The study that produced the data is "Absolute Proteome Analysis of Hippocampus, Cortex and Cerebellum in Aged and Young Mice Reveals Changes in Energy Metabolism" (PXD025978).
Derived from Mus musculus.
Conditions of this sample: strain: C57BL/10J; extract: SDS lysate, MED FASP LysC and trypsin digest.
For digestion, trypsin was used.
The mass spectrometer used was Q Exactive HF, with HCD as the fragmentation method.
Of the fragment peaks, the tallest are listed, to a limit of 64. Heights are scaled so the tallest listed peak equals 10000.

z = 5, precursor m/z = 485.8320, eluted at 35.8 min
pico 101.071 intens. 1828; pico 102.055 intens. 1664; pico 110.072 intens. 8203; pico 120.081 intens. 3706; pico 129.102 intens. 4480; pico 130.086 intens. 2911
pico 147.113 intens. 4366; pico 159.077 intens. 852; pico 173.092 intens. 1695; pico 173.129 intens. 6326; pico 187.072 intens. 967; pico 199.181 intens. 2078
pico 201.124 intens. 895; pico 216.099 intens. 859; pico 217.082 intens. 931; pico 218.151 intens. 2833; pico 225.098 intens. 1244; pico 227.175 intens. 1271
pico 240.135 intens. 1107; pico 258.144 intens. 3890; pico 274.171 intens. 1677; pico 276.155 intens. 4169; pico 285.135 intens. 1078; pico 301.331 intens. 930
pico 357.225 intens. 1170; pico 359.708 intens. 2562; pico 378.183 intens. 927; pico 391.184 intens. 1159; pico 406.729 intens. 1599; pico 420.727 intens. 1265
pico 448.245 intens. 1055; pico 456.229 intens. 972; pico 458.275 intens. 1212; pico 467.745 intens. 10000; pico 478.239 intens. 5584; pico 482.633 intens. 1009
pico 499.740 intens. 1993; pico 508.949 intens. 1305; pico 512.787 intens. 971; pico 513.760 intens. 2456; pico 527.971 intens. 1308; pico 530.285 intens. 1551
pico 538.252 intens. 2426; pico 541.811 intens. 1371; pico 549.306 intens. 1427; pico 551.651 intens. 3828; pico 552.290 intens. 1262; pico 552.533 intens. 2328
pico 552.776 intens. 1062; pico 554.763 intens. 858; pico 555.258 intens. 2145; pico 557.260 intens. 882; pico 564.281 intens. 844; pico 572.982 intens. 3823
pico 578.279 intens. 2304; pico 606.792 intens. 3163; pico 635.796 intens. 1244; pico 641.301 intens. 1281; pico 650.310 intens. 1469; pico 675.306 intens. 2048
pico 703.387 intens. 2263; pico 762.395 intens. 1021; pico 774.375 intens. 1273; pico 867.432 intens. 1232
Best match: SIRFAAGHDAEGSQSHVHFDEK (0.99)
Mods: none
Chemical formula: C104H153N33O35
Precursor error: +1.2 ppm
Matched intensity: 60%
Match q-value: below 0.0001
Protein: Adipose-secreted signaling protein (Adissp, Q9D1K7)
Residues: 14-35
Species: Mus musculus
Neutral mass: 2424.124 Da
Peak identities: 101.071: imm Q, 102.055: imm E, 110.072: imm H, 120.081: imm F, 129.102: y1-H2O, 130.086: y1-NH3, 147.113: y1, 159.077: internal DA-CO, 173.129: a2, 187.072: internal DA, 201.124: b2, 216.099: internal SQ, 225.098: internal SH, 258.144: y2-H2O, 276.155: y2, 285.135: internal HF, 357.225: b3, 391.184: y3, 420.727: b8²⁺, 456.229: y7²⁺, 478.239: b9²⁺, 499.740: y8²⁺, 513.760: b10²⁺, 538.252: y4, 554.763: y9-H2O²⁺, 555.258: y9-NH3²⁺, 578.279: b11²⁺, 606.792: b12²⁺, 635.796: y11²⁺, 641.301: b13-H2O²⁺, 650.310: b13²⁺, 675.306: y5, 703.387: b7, 774.375: y6